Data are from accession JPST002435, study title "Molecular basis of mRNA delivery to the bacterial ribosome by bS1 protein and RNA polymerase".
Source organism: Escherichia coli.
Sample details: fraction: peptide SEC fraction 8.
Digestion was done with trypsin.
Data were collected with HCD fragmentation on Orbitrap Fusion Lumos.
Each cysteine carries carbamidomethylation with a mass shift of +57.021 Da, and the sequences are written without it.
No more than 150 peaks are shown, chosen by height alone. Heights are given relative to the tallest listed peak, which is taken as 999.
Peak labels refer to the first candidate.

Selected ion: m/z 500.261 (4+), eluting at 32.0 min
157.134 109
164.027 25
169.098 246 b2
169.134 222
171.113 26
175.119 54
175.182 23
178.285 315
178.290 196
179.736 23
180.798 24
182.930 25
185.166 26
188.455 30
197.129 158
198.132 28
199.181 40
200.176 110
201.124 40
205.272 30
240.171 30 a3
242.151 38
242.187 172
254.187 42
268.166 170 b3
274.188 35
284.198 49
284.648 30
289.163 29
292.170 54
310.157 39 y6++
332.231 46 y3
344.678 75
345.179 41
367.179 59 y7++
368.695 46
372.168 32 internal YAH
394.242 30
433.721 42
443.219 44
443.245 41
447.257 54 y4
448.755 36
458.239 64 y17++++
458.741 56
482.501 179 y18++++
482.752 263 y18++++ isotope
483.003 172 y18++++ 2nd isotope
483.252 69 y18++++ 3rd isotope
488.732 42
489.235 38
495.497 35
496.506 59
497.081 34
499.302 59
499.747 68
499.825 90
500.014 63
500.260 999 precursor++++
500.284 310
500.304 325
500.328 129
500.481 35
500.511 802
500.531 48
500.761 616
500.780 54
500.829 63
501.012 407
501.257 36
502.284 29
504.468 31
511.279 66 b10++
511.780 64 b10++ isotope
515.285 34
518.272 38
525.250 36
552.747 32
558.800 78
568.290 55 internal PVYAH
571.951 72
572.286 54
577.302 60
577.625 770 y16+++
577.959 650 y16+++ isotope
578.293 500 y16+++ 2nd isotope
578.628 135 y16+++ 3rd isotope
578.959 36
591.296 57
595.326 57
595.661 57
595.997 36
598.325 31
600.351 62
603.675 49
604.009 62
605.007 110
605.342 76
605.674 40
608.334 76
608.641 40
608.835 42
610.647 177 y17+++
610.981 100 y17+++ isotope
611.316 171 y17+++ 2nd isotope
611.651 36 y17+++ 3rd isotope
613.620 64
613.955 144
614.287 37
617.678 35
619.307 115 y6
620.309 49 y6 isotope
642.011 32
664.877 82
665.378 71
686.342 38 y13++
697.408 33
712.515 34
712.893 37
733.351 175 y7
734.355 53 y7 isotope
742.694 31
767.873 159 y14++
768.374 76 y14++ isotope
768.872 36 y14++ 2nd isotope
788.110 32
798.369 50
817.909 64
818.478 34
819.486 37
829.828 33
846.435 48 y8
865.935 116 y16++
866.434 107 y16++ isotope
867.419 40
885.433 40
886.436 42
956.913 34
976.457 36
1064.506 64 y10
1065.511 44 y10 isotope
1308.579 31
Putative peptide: APVPVYAHVSMINGDDGKK (0.99)
Modifications: none | Molecular formula: C88H140N24O27S | Theoretical neutral mass: 1997.0040 Da | Intensity explained: 44% | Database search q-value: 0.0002 | Protein match: Glutamate--tRNA ligase (gltX, Q8XBN2) | Species: Escherichia coli | Neutral mass: 1997.015 Da | Residues whose order the peaks leave open: P4-V5, A7-V9, G14-D15, G17-K19